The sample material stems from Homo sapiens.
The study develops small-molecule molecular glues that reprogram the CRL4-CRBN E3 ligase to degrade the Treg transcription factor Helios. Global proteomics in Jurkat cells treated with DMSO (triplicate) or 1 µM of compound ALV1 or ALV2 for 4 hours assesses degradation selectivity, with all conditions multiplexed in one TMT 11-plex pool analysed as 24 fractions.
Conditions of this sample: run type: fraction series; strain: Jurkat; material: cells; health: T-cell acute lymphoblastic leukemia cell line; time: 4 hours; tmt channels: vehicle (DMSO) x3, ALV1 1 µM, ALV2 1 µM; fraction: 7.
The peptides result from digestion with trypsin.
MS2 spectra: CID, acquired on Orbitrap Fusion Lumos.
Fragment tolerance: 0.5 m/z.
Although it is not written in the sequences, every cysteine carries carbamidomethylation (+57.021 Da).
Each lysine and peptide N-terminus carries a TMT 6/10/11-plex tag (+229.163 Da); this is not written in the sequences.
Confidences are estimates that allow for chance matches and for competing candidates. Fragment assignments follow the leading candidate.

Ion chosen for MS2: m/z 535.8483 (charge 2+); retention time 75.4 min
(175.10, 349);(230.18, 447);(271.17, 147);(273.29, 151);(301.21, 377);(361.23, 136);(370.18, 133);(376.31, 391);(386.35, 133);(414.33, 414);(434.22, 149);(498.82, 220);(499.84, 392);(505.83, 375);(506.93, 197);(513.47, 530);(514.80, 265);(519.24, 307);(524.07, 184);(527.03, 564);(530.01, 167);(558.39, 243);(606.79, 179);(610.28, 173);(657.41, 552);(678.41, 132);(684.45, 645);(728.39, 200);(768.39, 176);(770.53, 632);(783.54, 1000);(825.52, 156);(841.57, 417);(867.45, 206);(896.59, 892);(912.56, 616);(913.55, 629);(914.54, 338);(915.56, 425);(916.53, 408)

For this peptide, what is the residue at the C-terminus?
The residue is arginine (R).

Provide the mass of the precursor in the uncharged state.
The m/z less the proton mass (1.00728), all multiplied by 2, is 1069.682 Da.

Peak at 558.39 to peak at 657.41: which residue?
Gap: 99.02 | Match: valine (V) | Residue mass: 99.07

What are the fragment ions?
175.10 = y(1)+ +R | 558.39 = y(5)+ | 657.41 = y(6)+ +V | 770.53 = y(7)+ +I | 301.21 = b(1)+ +A | 414.33 = b(2)+ +I | 513.47 = b(3)+ +V | 684.45 = b(5)+ +GN | 783.54 = b(6)+ +V | 896.59 = b(7)+ +L | 271.17 = y(2)-NH3+ | 370.18 = y(3)-NH3+ | 273.29 = a(1)+ | 386.35 = a(2)+ | 527.03 = p-H2O++

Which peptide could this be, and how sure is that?
AIVGNVLR
Certainty: 99%

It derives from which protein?
Up-regulator of cell proliferation (URGCP, Q8TCY9), residues 433 to 440.